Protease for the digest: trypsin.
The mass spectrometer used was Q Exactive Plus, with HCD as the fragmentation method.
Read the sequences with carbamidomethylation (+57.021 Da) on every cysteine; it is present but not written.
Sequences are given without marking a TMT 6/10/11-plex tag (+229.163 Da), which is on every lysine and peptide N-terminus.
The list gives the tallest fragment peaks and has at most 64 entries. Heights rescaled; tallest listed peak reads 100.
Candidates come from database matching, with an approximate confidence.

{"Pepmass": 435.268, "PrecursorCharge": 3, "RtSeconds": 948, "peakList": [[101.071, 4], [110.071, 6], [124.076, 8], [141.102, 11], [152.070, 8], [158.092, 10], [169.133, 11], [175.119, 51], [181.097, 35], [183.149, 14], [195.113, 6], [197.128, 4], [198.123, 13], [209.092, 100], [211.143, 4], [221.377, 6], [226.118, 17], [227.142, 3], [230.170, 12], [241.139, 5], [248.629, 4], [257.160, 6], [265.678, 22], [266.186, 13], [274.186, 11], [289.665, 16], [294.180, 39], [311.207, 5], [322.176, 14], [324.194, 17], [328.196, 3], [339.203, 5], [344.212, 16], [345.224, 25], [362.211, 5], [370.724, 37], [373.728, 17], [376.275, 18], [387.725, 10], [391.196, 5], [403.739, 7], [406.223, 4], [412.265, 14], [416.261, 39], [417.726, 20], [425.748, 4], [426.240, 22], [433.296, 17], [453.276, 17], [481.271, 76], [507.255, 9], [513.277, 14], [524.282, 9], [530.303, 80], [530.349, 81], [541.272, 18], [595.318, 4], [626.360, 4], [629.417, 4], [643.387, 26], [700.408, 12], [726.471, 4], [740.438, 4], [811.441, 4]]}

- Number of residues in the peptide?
  It contains 8 residues.

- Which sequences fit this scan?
  NHPPVPGK
Confidence: firm, 99%
Next best: none close

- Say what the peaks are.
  {"110.07": "Imm-H", "230.17": "cleaved tag", "241.14": "b2 2+", "265.68": "y3 2+", "289.67": "b3 2+", "294.18": "int PPV", "344.21": "b1", "376.28": "y1", "387.73": "b5 2+", "412.27": "y6 2+", "433.30": "y2", "453.28": "a2", "481.27": "b2", "530.35": "y3", "629.42": "y4", "726.47": "y5"}

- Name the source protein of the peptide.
  DUF4198 domain-containing protein (DQK91_18590, A0A6P1ZCS2), residues 195 to 202.

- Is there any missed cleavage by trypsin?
  Missed cleavages: none.

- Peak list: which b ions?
  b1, b2, b3 and b5.

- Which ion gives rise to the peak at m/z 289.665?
  m/z 289.665: b3 2+, the first 3 residues (NHP), charge 2+.